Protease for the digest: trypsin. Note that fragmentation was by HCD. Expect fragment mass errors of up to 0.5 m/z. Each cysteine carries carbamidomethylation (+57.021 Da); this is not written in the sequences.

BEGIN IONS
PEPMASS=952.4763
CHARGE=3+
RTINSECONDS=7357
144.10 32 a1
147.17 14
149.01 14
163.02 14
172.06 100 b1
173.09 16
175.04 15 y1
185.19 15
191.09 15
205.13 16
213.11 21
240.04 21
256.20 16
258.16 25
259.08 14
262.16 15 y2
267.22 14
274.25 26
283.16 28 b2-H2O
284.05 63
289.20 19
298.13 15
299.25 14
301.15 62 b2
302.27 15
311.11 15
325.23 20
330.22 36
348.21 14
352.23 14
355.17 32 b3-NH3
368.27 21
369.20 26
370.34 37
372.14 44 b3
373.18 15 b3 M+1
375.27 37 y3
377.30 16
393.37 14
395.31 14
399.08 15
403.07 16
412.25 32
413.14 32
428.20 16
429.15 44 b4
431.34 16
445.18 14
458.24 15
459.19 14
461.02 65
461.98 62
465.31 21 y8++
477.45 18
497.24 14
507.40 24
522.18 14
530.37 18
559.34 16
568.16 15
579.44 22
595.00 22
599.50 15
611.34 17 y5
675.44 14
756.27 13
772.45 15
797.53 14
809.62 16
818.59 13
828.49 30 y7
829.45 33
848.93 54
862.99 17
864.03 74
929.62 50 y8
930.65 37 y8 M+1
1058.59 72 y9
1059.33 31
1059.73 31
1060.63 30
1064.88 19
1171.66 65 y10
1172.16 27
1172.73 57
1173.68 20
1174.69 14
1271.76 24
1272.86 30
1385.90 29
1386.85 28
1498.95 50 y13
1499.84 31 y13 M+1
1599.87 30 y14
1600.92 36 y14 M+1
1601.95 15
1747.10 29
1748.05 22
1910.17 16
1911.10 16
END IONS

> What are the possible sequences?
(carb)-QEAGLGSLFYFTLDVLETGCHVLSR
Confidence in the match: good, 90%

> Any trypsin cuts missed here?
None present.

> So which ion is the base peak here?
mz=172.06; ion=b1; description=the first residue (Q), charge 1+

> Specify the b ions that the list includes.
b1, b2, b3 and b4.